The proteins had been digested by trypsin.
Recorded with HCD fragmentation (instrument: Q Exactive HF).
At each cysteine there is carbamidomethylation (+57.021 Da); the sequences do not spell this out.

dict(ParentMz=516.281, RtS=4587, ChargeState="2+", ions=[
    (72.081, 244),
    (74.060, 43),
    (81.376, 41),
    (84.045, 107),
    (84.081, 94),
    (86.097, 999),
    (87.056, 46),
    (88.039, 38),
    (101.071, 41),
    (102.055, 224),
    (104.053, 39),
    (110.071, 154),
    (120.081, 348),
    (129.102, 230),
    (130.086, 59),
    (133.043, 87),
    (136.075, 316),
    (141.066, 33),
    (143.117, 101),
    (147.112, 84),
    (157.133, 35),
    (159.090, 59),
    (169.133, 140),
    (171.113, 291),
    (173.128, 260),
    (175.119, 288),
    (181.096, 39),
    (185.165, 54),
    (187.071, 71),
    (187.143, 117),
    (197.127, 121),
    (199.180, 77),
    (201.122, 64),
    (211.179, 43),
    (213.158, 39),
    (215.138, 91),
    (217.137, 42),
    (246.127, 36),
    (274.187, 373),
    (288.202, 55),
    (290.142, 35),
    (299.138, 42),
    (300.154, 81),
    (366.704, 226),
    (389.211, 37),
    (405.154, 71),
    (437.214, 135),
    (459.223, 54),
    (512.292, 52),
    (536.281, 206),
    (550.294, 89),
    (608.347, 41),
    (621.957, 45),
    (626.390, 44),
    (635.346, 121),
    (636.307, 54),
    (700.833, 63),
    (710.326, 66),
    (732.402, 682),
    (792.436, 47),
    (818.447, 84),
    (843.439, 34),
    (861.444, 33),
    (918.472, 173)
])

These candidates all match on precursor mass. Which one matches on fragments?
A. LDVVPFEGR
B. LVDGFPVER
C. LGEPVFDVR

C

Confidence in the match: 0.99
Labelled peaks:
imm(V): 72.081
imm(E-H2O): 84.045
imm(L/I): 86.097
imm(D): 88.039
imm(E): 102.055
imm(F): 120.081
a2: 143.117
PV-CO internal: 169.133
b2: 171.113
y1: 175.119
GE internal: 187.071
PV internal: 197.127
y2: 274.187
b3: 300.154
y6++: 366.704
y3: 389.211
PVFD internal: 459.223
y4: 536.281
y5: 635.346
y6: 732.402
y7-H2O: 843.439
y7: 861.444
y8: 918.472